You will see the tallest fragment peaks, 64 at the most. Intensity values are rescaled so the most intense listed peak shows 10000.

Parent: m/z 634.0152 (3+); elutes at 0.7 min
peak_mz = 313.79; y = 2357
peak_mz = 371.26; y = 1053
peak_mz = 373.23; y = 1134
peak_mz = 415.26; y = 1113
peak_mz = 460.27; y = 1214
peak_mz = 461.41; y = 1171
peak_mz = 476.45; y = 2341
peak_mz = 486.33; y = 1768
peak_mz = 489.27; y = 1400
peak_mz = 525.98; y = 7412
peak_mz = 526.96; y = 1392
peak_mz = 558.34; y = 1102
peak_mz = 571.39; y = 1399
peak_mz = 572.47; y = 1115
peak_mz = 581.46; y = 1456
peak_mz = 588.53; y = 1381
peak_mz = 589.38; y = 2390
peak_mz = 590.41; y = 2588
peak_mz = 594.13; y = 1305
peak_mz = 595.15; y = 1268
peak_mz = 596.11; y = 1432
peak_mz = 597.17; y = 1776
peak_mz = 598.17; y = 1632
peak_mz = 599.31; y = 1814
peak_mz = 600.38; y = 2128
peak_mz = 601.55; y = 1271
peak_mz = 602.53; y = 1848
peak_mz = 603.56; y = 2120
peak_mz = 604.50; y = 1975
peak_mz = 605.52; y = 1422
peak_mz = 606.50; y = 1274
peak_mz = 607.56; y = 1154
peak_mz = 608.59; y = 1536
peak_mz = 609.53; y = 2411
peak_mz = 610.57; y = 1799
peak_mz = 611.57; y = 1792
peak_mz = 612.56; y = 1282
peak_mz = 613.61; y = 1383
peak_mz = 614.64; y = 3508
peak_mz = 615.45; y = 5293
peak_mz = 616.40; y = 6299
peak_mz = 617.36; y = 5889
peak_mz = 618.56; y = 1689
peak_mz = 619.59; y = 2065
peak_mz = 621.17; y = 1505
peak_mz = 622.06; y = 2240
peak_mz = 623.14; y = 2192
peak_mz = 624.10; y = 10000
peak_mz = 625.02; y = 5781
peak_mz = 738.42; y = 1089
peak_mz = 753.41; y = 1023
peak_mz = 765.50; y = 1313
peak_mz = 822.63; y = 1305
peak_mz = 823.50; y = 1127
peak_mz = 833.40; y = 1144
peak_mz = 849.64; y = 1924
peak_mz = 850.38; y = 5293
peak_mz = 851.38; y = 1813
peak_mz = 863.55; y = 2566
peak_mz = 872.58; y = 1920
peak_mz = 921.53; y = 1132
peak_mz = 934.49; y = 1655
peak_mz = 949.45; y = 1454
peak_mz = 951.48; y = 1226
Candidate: RVGGSTYQ[+0.9840]VPVEVRPVR
Certainty: 98%
Elemental formula: C83H138N26O25
Monoisotopic mass: 1899.0326 Da
Precursor error: -4.7 ppm
Bond coverage: 6 of 16
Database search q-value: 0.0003
Observed mass: 1899.024 Da
Order taken from the database: V2-T6, P10-R14, P15-R17
Peak assignments:
* 525.98 = y9²⁺
* 850.38 = b8
* 590.41 = y10²⁺
* 863.55 = b16²⁺ or y16-H2O²⁺
* 476.45 = y8²⁺
* 872.58 = y16²⁺
* 851.38 = b8 13C
* 949.45 = b9
* 765.50 = b14²⁺
* 951.48 = y8
* 558.34 = b6
* 371.26 = y3

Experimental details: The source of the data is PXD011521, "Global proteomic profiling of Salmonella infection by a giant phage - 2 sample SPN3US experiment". Protein cleavage by trypsin. The peptides were measured on LTQ Orbitrap Velos. MS2 resolution: low (0.5 m/z tolerance).